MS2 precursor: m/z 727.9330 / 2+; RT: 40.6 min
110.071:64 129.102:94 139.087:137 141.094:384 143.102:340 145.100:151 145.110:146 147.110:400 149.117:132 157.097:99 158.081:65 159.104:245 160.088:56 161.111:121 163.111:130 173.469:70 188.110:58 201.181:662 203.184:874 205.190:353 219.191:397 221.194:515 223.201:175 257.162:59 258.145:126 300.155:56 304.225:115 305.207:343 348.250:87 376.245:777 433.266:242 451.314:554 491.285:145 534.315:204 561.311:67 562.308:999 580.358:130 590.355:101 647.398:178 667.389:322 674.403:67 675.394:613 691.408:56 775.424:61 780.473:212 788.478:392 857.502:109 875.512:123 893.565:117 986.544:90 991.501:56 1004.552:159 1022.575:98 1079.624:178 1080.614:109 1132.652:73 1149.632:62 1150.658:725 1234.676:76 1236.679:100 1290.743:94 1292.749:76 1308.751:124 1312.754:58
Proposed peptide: [+304.2054]-AGEILSEK[+304.2054]
Reliability: 60%
Competing matches: [+304.2054]-AGELISEK[+304.2054], probability 40%
I/L variants: identical fragment masses.
Neutral mass: 1453.851 Da
Peak assignments, assuming the first: 300.155 is internal GEI; 348.250 is a1; 376.245 is b1; 433.266 is b2; 451.314 is y1; 534.315 is a3; 562.308 is b3; 580.358 is y2; 647.398 is a4; 667.389 is y3; 675.394 is b4; 780.473 is y4; 788.478 is b5; 857.502 is b6-H2O; 875.512 is b6; 893.565 is y5; 986.544 is b7-H2O; 1004.552 is b7; 1079.624 is y7

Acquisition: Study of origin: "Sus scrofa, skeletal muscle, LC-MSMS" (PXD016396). Organism: Sus scrofa domesticus. Sample details: run type: fraction series; strain: Duroc x Landrace x Large White crossbred; material: longissimus dorsi skeletal muscle; multiplexed diets: control (1.31% lysine), lysine deficiency (0.83% lysine), lysine rescue, pooled reference; fraction: 8. For digestion, trypsin was used. Spectra were acquired by HCD fragmentation; the instrument was Orbitrap Fusion.